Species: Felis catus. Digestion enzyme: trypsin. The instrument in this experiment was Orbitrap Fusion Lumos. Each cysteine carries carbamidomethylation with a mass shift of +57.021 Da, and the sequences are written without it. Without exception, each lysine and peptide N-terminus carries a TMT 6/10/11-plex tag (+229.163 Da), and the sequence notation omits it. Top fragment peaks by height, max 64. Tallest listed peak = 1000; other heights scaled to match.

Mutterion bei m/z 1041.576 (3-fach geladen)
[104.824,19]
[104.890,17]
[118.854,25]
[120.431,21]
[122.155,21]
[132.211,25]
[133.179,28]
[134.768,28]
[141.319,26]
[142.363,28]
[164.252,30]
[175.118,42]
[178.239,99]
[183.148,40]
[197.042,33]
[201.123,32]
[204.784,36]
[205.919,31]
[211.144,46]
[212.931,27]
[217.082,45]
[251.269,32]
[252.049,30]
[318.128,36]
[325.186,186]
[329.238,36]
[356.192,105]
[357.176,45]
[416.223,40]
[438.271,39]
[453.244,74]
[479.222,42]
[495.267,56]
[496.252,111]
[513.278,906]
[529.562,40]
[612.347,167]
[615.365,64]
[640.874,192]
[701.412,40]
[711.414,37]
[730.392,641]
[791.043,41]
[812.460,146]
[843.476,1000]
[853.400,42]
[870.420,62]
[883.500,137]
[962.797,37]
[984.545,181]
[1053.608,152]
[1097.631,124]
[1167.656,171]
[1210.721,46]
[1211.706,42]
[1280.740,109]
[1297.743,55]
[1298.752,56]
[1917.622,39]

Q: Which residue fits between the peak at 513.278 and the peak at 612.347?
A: With a residue mass of 99.068, valine (V) matches the gap of 99.069.

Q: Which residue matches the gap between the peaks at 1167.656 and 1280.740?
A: The gap equals 113.084 and corresponds to leucine or isoleucine (L/I), which has a residue mass of 113.084.

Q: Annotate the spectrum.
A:
- 175.118: y1 +R
- 416.223: y4 +PSG
- 513.278: y5 +P
- 612.347: y6 +V
- 711.414: y7 +V
- 812.460: y8 +T
- 883.500: y9 +A
- 984.545: y10 +T
- 1097.631: y11 +L
- 1210.721: y12 +L
- 1297.743: y13 +S
- 329.238: b1 +V
- 615.365: b5
- 730.392: b6 +D
- 843.476: b7 +I
- 1053.608: b9 +PI
- 1167.656: b10 +N
- 1280.740: b11 +I
- 495.267: y5-H2O
- 496.252: y5-NH3
- 183.148: internal IP-CO
- 201.123: internal IS
- 211.144: internal IP
- 217.082: internal SE
- 318.128: internal SET
- 325.186: internal PIN
- 438.271: internal IPIN
- 1298.752: y13 13C

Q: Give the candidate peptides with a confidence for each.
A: VGSAADIPINISETDLSLLTATVVPPSGR (prob. 99%)